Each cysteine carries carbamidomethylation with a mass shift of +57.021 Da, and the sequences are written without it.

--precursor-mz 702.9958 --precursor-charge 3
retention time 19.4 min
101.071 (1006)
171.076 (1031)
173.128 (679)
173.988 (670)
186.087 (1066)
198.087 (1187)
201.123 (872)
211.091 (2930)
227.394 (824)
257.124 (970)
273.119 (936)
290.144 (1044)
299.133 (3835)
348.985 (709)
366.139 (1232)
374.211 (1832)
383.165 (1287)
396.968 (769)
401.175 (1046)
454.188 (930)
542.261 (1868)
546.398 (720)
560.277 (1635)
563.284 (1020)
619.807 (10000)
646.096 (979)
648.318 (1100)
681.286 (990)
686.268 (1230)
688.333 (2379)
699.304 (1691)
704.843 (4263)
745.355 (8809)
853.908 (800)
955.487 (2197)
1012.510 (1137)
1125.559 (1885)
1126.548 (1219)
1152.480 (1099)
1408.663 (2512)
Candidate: GSAGQP(ox)GQP(ox)GP(ox)P(ox)GPIGGAGEAGAR
Confidence in the match: moderate
Alternative assignments: none
Neutral mass: 2105.966 Da
Assigned peaks:
101.071 (1006) immonium Q
171.076 (1031) internal P(ox)G
173.128 (679) ?
173.988 (670) ?
186.087 (1066) internal GQ
198.087 (1187) b3-H2O
201.123 (872) ?
211.091 (2930) ?
227.394 (824) ?
257.124 (970) internal AGQ
273.119 (936) b4
290.144 (1044) ?
299.133 (3835) internal GQP(ox)
348.985 (709) ?
366.139 (1232) ?
374.211 (1832) y4
383.165 (1287) b5-H2O
396.968 (769) ?
401.175 (1046) b5
454.188 (930) internal P(ox)GP(ox)P(ox)G
542.261 (1868) y6-H2O
546.398 (720) ?
560.277 (1635) y6
563.284 (1020) y13 2+
619.807 (10000) y14 2+
646.096 (979) ?
648.318 (1100) y15 2+
681.286 (990) b8-H2O
686.268 (1230) ?
688.333 (2379) y8
699.304 (1691) b8
704.843 (4263) y16 2+
745.355 (8809) y9
853.908 (800) y19 2+
955.487 (2197) y11
1012.510 (1137) y12
1125.559 (1885) y13
1126.548 (1219) ?
1152.480 (1099) b13
1408.663 (2512) y16

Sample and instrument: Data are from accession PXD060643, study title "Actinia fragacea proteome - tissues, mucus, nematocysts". Sample origin: Actinia fragacea. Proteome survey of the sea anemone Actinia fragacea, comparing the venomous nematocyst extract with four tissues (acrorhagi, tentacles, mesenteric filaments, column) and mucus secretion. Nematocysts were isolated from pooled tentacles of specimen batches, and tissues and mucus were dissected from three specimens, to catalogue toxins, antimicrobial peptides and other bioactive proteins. Conditions of this sample: extract: SDT buffer protein extract, trypsin digest. The enzyme used for digestion was trypsin. Which instrument? Q Exactive HF.